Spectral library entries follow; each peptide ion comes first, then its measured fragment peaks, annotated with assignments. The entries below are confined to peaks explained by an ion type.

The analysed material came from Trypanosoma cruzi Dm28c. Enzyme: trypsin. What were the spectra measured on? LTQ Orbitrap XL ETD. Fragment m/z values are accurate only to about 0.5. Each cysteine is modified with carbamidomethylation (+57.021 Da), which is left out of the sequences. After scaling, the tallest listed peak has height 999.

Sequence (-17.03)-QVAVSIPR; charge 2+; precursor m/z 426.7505
```text
mz[572.53]=15 (y(5)+ M+1)
mz[571.44]=34 (y(5)+)
mz[563.41]=29 (b(6)-H2O+)
mz[473.39]=211 (y(4)+ M+1)
mz[472.34]=999 (y(4)+)
mz[468.36]=61 (b(5)+)
mz[386.30]=17 (y(3)+ M+1)
mz[385.30]=88 (y(3)+)
mz[382.24]=77 (b(4)+ M+1)
mz[381.25]=243 (b(4)+)
mz[353.25]=438 (a(4)+)
mz[282.17]=47 (b(3)+)
mz[272.18]=201 (y(2)+)
mz[255.19]=48 (y(2)-NH3+)
mz[175.17]=22 (y(1)+)
```
Conf.: 99%

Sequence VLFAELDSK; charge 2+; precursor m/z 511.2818
```text
mz[922.46]=53 (y(8)+)
mz[810.44]=388 (y(7)+ M+1)
mz[809.45]=999 (y(7)+)
mz[663.46]=46 (y(6)+ M+1)
mz[662.37]=241 (y(6)+)
mz[592.33]=55 (y(5)+ M+1)
mz[591.42]=142 (y(5)+)
mz[462.36]=103 (y(4)+)
mz[431.34]=48 (b(4)+)
mz[405.39]=266 (y(7)++)
mz[360.21]=111 (b(3)+)
mz[349.25]=77 (y(3)+)
mz[234.19]=64 (y(2)+)
mz[213.08]=229 (b(2)+)
mz[185.10]=151 (a(2)+)
```
Conf.: 99%

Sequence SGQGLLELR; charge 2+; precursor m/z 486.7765
```text
mz[828.50]=186 (y(7)+)
mz[798.54]=76 (b(8)+)
mz[701.45]=370 (y(6)+ M+1)
mz[700.47]=832 (y(6)+)
mz[685.42]=89 (b(7)+)
mz[643.53]=220 (y(5)+)
mz[557.38]=129 (b(6)+ M+1)
mz[556.38]=375 (b(6)+)
mz[538.34]=105 (b(6)-H2O+)
mz[531.38]=323 (y(4)+ M+1)
mz[530.38]=999 (y(4)+)
mz[444.28]=145 (b(5)+ M+1)
mz[443.23]=544 (b(5)+)
mz[425.24]=191 (b(5)-H2O+)
mz[418.22]=217 (y(3)+ M+1)
mz[417.27]=644 (y(3)+)
mz[414.91]=786 (y(7)++)
mz[330.14]=138 (b(4)+)
mz[288.17]=365 (y(2)+)
mz[273.10]=145 (b(3)+)
mz[175.07]=72 (y(1)+)
```
Conf.: 99%

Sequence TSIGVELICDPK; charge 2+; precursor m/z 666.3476
```text
mz[1088.53]=309 (b(10)+)
mz[1031.59]=224 (y(9)+ M+1)
mz[1030.63]=403 (y(9)+)
mz[973.52]=221 (y(8)+ or b(9)+)
mz[875.59]=407 (y(7)+ M+1)
mz[874.47]=999 (y(7)+)
mz[745.50]=307 (y(6)+)
mz[633.36]=372 (y(5)+ M+1)
mz[632.35]=811 (y(5)+)
mz[572.45]=763 (y(10)++)
mz[520.15]=149 (y(4)+ M+1)
mz[519.25]=523 (y(4)+)
mz[458.22]=192 (b(5)+)
mz[440.30]=194 (b(5)-H2O+)
mz[359.18]=272 (y(3)+ or b(4)+)
mz[244.14]=343 (y(2)+)
```
Conf.: 99%